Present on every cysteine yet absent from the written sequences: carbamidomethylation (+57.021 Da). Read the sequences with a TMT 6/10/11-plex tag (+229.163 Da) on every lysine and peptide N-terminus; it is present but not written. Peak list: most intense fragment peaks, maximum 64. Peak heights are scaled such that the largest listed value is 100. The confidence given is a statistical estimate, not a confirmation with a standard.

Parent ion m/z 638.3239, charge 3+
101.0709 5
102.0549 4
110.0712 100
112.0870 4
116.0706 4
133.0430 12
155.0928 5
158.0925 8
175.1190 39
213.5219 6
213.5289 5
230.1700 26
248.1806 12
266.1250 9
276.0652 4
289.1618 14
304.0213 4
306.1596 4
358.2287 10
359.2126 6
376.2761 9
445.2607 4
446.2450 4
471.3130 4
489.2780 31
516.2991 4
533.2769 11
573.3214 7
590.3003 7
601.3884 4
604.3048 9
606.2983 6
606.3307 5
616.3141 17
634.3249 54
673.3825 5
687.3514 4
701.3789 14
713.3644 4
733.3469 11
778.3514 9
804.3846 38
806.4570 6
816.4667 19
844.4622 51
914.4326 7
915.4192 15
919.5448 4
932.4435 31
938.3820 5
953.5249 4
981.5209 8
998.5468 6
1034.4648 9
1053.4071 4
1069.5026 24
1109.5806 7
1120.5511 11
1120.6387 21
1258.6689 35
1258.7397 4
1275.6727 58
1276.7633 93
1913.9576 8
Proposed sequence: ESSTPLHQAEDSQVR (very high)
Mods: only the fixed ones; Chemical formula: C76[13C]4H130N23[15N]O30; Calculated monoisotopic mass: 1911.9489 Da; Precursor mass error: +0.5 ppm; Share of listed intensity explained: 56%; Bond coverage: 11 of 14; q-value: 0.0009; Protein match: Alpha-2-macroglobulin-like protein 1 (A2ML1, A8K2U0); Location: 716-730; Taxon: Homo sapiens; Measured neutral mass: 1911.950 Da
Peak labels:
101.0709 → immonium Q
102.0549 → immonium E
110.0712 → immonium H
112.0870 → immonium R-17
158.0925 → y1-17
175.1190 → y1
230.1700 → cleaved tag
266.1250 → internal HQ
359.2126 → b1
446.2450 → b2
489.2780 → y4
533.2769 → b3
604.3048 → y5
606.3307 → a4
616.3141 → b4-18
634.3249 → b4
713.3644 → b5-18
733.3469 → y6
804.3846 → y7
816.4667 → a6
844.4622 → b6
914.4326 → y8-18
915.4192 → y8-17
932.4435 → y8
953.5249 → a7
981.5209 → b7
1069.5026 → y9
1109.5806 → b8

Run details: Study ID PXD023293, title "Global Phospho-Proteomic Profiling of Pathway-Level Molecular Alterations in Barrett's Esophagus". Taxon: Homo sapiens. Conditions of this sample: material: esophageal biopsy; multiplexed: Barrett's esophagus, paired adjacent normal and non-Barrett's control biopsies. Protein digestion was performed with trypsin. Acquired on Q Exactive HF-X. Charge deconvolution was applied to those fragments whose charge was readable.